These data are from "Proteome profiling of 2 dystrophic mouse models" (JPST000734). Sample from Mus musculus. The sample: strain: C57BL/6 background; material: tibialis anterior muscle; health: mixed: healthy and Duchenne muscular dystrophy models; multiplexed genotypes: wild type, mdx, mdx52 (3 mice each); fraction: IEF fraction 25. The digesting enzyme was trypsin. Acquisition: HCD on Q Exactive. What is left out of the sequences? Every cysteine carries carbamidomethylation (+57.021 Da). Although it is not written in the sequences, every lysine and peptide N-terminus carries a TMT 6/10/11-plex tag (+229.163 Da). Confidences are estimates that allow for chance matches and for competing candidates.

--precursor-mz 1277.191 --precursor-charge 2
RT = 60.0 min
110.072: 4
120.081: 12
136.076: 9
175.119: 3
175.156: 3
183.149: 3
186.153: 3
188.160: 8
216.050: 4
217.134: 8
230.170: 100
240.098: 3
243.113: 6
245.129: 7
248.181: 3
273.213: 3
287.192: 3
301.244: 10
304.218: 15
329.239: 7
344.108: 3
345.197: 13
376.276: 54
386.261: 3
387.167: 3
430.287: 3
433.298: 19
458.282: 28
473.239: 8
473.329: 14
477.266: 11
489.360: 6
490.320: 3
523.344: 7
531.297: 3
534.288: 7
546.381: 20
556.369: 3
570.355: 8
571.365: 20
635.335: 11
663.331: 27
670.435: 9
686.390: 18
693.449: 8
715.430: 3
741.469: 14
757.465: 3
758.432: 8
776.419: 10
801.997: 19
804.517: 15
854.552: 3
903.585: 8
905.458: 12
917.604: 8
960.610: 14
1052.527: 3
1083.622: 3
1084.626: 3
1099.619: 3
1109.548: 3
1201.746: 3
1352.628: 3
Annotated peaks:
376.276	y1 +K
489.360	y2 +L
546.381	y3 +G
693.449	y4 +F
903.585	y6 +PL
960.610	y7 +G
1201.746	y9 +LQ
287.192	b1 +G
477.266	b2 +W(kyn)
534.288	b3 +G
663.331	b4 +E
776.419	b5 +L
905.458	b6 +E
1052.527	b7 +F
1109.548	b8 +G
1352.628	b11 +AGD
635.335	a4
120.081	imm F
230.170	whole tag
Possible identities:
1) GW(kyn)GELEFGAGDLQGPLFGLK, probability 0.90
Modifications: oxidation to kynurenine on W2
Chemical formula: C113[13C]8H183N25[15N]2O33
Calculated mass: 2552.3681 Da
Backbone bonds with an ion: 15 of 19
Precursor neutral mass: 2552.367 Da
Order not shown by the fragments: A9-D11, L12-Q13, P15-L16